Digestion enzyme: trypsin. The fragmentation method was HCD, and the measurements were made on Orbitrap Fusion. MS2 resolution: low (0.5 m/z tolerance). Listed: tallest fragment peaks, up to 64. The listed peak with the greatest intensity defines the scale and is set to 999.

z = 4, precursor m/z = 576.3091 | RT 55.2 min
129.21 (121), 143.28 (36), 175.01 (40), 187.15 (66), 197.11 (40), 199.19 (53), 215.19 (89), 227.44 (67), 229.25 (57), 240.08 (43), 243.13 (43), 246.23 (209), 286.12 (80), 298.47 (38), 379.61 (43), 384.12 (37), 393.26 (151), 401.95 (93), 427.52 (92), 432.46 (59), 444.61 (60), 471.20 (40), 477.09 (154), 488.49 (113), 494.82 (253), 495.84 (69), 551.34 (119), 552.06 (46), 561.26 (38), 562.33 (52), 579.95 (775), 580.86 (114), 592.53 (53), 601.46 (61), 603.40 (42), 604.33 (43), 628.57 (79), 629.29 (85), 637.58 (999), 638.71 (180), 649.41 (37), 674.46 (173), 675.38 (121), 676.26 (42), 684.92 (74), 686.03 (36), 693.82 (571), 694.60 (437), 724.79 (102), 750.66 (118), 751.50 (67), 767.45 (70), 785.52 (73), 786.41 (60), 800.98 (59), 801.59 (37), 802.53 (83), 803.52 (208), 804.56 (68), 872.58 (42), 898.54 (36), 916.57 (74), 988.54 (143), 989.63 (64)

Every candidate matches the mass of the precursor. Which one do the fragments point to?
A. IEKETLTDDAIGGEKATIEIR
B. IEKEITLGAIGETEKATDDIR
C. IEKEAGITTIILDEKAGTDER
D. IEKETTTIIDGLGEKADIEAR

(D)
Matched b and y fragment ions: 5 for A, 6 for B, 6 for C and 20 for D.

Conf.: 99%
Fragment matches:
| m/z | ion |
|---|---|
| 215.19 | a2 |
| 229.25 | y2-NH3 |
| 243.13 | b2 |
| 246.23 | y2 |
| 401.95 | y7++ |
| 488.49 | y4 |
| 494.82 | y9++ or y14-H2O+++ |
| 551.34 | y10++ |
| 579.95 | y11++ |
| 603.40 | y5 |
| 637.58 | y12++ |
| 674.46 | y6 |
| 693.82 | y13++ |
| 750.66 | y14++ |
| 800.98 | y15++ |
| 802.53 | y7 |
| 803.52 | b7 |
| 804.56 | b7 13C |
| 898.54 | b8-H2O |
| 916.57 | b8 |
| 988.54 | y9 |
| 989.63 | y9 13C |